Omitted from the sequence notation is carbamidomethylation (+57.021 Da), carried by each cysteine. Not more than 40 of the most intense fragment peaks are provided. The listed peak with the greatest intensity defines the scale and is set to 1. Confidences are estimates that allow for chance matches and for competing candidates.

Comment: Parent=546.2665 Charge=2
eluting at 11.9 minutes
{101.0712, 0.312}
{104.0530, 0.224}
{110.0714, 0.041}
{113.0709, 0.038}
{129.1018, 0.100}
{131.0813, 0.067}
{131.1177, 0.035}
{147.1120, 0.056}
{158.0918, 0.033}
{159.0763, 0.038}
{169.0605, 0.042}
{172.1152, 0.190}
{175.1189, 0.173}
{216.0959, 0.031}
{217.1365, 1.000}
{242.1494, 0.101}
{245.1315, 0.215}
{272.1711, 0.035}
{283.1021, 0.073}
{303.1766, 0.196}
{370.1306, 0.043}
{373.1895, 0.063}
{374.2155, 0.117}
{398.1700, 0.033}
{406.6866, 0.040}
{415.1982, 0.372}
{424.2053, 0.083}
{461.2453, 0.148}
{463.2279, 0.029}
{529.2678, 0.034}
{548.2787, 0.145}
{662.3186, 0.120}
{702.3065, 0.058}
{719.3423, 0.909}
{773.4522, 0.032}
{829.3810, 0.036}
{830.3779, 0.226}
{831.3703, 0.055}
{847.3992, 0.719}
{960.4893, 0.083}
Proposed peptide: MLQGNSSAQR
Assignment confidence: confident
Mods: none; Molecular formula: C42H74N16O16S; Error: -0.5 ppm; Share of listed intensity explained: 85%; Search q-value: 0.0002
Interpreted peaks:
101.07	immonium Q
104.05	immonium M
131.08	internal SA-CO
158.09	y1-NH3+
159.08	internal SA
175.12	y1+
217.14	a2+
242.15	internal LQ
245.13	b2+
303.18	y2+
373.19	b3+
374.22	y3+
415.20	y8-H2O++
424.21	y8++
461.25	y4+
548.28	y5+
662.32	y6+
719.34	y7+
829.38	y8-H2O+
830.38	y8-NH3+
847.40	y8+
960.49	y9+

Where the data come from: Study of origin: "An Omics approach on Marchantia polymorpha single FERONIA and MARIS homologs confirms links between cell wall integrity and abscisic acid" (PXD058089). Biological source: Marchantia polymorpha. The peptides result from digestion with trypsin. Spectra from Q Exactive Plus, fragmentation method HCD.